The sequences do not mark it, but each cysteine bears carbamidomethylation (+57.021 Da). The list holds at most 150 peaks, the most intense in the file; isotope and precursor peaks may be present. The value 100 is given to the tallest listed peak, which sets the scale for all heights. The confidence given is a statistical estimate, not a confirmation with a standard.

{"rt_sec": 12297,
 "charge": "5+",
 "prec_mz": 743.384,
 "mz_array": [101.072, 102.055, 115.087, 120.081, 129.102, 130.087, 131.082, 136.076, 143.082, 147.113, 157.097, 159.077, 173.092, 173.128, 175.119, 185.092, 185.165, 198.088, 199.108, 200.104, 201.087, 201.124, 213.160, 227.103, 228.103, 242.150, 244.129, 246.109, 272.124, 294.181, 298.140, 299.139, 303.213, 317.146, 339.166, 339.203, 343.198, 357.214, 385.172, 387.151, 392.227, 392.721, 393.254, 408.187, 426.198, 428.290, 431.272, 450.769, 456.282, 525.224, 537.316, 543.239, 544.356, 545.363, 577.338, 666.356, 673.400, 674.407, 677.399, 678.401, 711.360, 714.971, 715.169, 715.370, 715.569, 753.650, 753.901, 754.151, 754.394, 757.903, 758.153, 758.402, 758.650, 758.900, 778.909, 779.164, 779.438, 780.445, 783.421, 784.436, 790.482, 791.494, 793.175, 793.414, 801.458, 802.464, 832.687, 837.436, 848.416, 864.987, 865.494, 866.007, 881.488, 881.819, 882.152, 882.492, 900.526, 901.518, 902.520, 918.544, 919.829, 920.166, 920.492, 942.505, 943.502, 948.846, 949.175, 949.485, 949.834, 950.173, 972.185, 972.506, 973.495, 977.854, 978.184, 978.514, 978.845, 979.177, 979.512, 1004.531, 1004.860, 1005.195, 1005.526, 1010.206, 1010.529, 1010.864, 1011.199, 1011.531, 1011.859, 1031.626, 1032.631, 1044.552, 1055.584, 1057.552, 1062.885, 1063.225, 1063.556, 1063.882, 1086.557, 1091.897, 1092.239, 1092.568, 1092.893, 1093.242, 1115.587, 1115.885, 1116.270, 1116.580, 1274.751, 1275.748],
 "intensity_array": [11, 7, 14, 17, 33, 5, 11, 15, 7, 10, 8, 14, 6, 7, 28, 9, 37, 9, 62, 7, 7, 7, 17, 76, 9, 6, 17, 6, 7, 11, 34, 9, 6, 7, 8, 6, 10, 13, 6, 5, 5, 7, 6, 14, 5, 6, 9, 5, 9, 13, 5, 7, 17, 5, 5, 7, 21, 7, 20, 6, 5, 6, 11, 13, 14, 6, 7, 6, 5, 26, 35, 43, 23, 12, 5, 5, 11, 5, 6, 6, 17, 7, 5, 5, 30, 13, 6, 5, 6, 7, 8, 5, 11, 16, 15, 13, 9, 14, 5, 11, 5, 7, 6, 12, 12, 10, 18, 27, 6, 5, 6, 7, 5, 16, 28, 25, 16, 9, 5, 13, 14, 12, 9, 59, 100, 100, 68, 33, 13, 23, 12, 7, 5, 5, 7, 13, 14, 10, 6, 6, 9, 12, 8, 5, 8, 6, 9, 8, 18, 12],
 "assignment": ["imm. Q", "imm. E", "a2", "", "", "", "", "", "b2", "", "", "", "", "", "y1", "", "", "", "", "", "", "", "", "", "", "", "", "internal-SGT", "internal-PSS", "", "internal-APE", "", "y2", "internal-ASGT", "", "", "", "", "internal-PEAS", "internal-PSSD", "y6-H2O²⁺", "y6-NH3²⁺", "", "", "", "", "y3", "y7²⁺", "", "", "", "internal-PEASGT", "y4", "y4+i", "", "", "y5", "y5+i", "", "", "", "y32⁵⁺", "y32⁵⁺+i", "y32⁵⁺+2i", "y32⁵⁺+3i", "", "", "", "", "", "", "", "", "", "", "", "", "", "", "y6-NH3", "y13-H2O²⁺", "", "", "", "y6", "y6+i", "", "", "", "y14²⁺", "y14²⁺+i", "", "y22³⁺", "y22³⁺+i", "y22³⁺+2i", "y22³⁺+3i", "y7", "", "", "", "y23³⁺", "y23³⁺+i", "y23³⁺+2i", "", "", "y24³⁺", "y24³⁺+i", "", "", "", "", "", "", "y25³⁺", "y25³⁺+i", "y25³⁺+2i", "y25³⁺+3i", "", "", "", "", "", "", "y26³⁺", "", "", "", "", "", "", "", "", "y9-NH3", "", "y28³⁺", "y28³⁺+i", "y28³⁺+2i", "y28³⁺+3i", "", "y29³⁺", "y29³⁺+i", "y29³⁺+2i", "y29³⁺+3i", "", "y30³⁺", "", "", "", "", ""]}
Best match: AAPEASGTPSSDAVSRLEEEMRKLQATVQELQKR
ID confidence: probable, 90%
Also possible: none in contention
Modifications: none | Molecular formula: C154H262N48O56S | Explained intensity: 33% | Cleavages seen: 17 of 33 | From protein: Coronin-1A (CORO1A, P31146) | Position in protein: 417-450 | Taxon: Homo sapiens | Neutral mass: 3711.884 Da | Order taken from the database: P3-E4, G7-T8, A13-E20, M21-T27

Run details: Species sampled: Homo sapiens. The protease here was trypsin. Fragmentation = HCD.